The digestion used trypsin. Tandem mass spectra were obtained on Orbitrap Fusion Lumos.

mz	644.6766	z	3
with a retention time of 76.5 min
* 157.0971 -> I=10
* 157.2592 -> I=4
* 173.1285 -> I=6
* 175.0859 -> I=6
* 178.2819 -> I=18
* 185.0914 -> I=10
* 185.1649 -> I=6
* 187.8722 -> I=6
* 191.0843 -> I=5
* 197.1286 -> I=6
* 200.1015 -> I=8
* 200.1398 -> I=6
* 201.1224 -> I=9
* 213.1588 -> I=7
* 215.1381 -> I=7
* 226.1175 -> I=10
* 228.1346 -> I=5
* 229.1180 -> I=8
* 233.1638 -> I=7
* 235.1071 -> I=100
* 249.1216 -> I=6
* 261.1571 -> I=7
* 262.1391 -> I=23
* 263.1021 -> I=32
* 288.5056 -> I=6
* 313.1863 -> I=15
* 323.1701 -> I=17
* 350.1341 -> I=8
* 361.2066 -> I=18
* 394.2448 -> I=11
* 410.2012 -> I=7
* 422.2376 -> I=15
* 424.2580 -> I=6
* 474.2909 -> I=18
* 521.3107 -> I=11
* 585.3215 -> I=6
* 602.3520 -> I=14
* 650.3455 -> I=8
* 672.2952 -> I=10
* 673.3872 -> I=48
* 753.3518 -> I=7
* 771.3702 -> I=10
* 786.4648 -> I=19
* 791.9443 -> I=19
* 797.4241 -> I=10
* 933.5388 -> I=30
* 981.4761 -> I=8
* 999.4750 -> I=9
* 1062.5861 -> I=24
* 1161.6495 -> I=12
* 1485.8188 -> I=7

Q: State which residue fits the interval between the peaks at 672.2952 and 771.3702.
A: The two peaks differ by 99.0750; this matches valine (V), residue mass 99.0684.

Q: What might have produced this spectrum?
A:
1. DFSPPQVVEFLAQLVDK [confident, 99%]

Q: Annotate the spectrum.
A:
235.1071,a2
673.3872,y6
263.1021,b2
933.5388,y8
1062.5861,y9
262.1391,y2
791.9443,y14++
786.4648,y7
361.2066,y3
474.2909,y4
323.1701,internal PPQ
422.2376,internal PPQV
313.1863,internal LAQ
602.3520,y5
1161.6495,y10
521.3107,internal PPQVV
226.1175,internal PQ
672.2952,b6
185.0914,internal SP
157.0971,internal SP-CO
771.3702,b7
999.4750,b9
201.1224,internal VE-CO
229.1180,internal VE
350.1341,b3
650.3455,internal PPQVVE
200.1015,internal AQ
410.2012,internal SPPQ
753.3518,b7-H2O
261.1571,internal FL
213.1588,internal LV
1485.8188,y13
233.1638,internal FL-CO
585.3215,y5-NH3
200.1398,internal QV-CO
185.1649,internal LV-CO
424.2580,internal PQVV
228.1346,internal QV

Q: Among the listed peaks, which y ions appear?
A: y2, y3, y4, y5, y6, y7, y8, y9, y10, y13 and y14.

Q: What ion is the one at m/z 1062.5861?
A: m/z 1062.5861 = y9; the last 9 residues (EFLAQLVDK), charge 1+.